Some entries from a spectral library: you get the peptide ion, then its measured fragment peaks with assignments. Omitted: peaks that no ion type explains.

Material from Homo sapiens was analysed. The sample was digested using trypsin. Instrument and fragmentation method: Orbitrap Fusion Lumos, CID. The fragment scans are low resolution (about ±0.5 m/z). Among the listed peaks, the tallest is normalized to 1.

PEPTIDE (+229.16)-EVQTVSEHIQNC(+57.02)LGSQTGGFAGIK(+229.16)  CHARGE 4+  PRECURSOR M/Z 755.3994
376.34/0.64 (y1)
377.38/0.10 (y1 isotope)
489.37/0.31 (y2)
528.39/0.05 (y3-18)
546.45/1.00 (y3)
547.45/0.26 (y3 isotope)
617.49/0.36 (y4)
618.49/0.10 (y4 isotope)
764.49/0.05 (y5)
786.50/0.12 (b5)
821.54/0.05 (y6)
828.17/0.13 (b12(2+))
878.60/0.08 (y7)
884.76/0.48 (b13(2+))
912.95/0.13 (b14(2+))
956.73/0.10 (b15(2+))
1020.82/0.32 (b16(2+))
1071.37/0.14 (b17(2+))
1128.43/0.17 (b19(2+))
How sure: 99%

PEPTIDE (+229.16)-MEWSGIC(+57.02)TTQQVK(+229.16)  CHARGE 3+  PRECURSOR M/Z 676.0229
366.42/0.04 (y4(2+))
376.35/1.00 (y1)
377.31/0.21 (y1 isotope)
475.37/0.66 (y2)
476.34/0.22 (y2 isotope)
490.30/0.04 (b2)
547.66/0.23 (y7(2+) or b7(2+))
598.06/0.06 (b8(2+))
603.49/0.41 (y3)
604.46/0.17 (y3 isotope)
639.31/0.15 (b9-18(2+))
648.58/0.12 (b9(2+))
731.50/0.12 (y4)
763.44/0.03 (b4)
776.37/0.12 (b11(2+))
820.48/0.04 (b5)
825.85/0.22 (b12(2+))
832.66/0.04 (y5)
933.51/0.24 (b6 or y6)
1194.65/0.08 (b8)
1295.61/0.06 (b9)
How sure: 99%

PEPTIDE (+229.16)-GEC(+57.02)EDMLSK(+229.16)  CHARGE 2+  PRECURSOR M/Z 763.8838
463.28/0.49 (y2)
754.96/0.03 (precursor-18(2+))
1064.62/1.00 (b7)
How sure: 95%

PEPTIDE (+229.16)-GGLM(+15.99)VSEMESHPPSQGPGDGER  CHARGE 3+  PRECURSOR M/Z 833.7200
361.19/0.23 (y3)
548.87/0.75 (y11(2+))
661.12/0.18 (y13(2+))
670.41/0.12 (y7-17)
687.37/0.10 (y7)
693.41/0.19 (b11-18(2+))
702.40/0.19 (b11(2+))
902.45/0.05 (y9)
906.96/0.05 (b15(2+))
919.53/0.13 (b7)
999.52/0.20 (y10)
1070.11/0.53 (b19(2+))
1096.55/1.00 (y11)
1097.58/0.08 (y11 isotope)
1163.07/0.07 (b21(2+))
1179.70/0.20 (b9)
1248.65/0.09 (b10-18)
1266.65/0.23 (b10)
1403.72/0.27 (b11)
How sure: 99%